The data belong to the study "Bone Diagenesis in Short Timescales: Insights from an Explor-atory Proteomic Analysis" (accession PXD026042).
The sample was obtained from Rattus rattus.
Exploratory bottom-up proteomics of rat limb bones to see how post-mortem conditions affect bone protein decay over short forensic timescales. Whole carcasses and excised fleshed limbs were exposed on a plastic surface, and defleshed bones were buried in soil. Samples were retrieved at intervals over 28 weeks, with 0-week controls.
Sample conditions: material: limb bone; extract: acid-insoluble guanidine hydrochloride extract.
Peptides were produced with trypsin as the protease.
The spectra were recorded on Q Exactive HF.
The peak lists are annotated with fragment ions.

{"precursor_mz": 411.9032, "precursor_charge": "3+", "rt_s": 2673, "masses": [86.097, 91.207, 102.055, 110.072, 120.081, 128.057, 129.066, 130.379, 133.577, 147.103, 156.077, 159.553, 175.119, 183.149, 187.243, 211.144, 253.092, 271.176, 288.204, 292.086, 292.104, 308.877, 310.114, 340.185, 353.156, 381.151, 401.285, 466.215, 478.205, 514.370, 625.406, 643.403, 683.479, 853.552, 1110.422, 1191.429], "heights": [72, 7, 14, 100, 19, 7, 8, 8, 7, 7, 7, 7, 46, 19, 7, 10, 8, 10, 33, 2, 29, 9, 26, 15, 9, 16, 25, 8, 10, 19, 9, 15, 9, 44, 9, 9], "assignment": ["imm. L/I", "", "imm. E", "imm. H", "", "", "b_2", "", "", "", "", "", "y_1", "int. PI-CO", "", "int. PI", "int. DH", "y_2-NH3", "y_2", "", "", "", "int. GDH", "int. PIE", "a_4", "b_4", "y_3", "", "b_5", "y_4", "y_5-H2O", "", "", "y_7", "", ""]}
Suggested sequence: AGDHPIELLLR (0.99)
PTMs: none | Chemical formula: C55H92N16O16 | Bond coverage: 7 of 10 | Protein match: SPARC-like protein 1 (Sparcl1, P24054) | Measured neutral mass: 1232.688 Da